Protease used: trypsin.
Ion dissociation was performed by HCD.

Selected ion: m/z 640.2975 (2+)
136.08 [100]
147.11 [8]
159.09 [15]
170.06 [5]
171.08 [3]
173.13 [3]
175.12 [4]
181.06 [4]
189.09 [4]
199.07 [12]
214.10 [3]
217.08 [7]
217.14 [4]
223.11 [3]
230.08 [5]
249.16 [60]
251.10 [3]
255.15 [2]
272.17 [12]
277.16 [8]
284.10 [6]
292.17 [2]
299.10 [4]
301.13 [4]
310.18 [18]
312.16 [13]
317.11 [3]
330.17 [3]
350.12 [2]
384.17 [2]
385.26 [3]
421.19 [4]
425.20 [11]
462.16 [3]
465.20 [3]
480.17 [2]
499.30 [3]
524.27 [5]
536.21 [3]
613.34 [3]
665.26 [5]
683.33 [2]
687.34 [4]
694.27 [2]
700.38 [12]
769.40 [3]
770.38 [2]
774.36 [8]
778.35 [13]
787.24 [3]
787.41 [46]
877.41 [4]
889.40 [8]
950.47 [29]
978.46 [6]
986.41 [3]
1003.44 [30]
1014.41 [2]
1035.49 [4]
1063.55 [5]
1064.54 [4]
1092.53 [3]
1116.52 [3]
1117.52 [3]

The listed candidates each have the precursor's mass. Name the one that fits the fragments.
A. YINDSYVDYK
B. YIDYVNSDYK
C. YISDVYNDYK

Option: A; peptide: YINDSYVDYK. The counts of b and y ions that match are 10 for A, 6 for B and 6 for C.

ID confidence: 0.99
Fragment assignments: Imm-Y = 136.08 | y1 = 147.11 | internal-SY-28 = 223.11 | internal-ND = 230.08 | a2 = 249.16 | internal-SY = 251.10 | b2 = 277.16 | y2-18 = 292.17 | internal-NDS-18 = 299.10 | y2 = 310.18 | internal-NDS = 317.11 | y3 = 425.20 | internal-DSYV = 465.20 | y4 = 524.27 | y5 = 687.34 | y6 = 774.36 | y7 = 889.40 | y8-17 = 986.41 | y8 = 1003.44 | y9 = 1116.52 | y9 13C = 1117.52